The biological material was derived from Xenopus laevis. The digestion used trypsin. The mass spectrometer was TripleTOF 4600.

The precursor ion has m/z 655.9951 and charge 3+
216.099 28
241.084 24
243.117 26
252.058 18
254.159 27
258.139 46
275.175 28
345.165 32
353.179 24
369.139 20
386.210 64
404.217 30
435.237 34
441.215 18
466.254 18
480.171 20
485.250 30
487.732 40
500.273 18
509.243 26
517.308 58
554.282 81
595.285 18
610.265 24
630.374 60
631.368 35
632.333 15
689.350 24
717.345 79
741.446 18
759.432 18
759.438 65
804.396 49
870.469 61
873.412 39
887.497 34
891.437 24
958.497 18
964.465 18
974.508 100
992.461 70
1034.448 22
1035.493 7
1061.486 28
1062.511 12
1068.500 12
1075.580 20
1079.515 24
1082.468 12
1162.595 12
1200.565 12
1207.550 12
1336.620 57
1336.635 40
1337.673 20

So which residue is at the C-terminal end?
K, lysine.

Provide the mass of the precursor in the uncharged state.
1964.963 Da, which is the difference m/z − 1.00728 multiplied by 3.

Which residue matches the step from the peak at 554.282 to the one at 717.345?
That is a gap of 163.063, so it matches tyrosine (Y) (residue mass 163.063).

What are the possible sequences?
RPWNYSSTSQEIIEQK - 0.99

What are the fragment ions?
| m/z | ion |
|---|---|
| 275.175 | y2 |
| 404.217 | y3 |
| 517.308 | y4 |
| 630.374 | y5 |
| 759.432 | y6 |
| 887.497 | y7 |
| 974.508 | y8 |
| 1075.580 | y9 |
| 1162.595 | y10 |
| 254.159 | b2 |
| 554.282 | b4 |
| 717.345 | b5 |
| 992.461 | b8 |
| 1207.550 | b10 |
| 386.210 | y3-H2O |
| 500.273 | y4-NH3 |
| 870.469 | y7-NH3 |
| 435.237 | y7-H2O 2+ |
| 873.412 | b7-H2O |
| 487.732 | b8-H2O 2+ |
| 1061.486 | b9-H2O |
| 689.350 | a5 |
| 964.465 | a8 |
| 216.099 | SQ internal |

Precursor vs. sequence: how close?
With a calculated m/z of 655.9937, the error comes to +2.2 ppm.

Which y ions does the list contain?
y2, y3, y4, y5, y6, y7, y8, y9 and y10.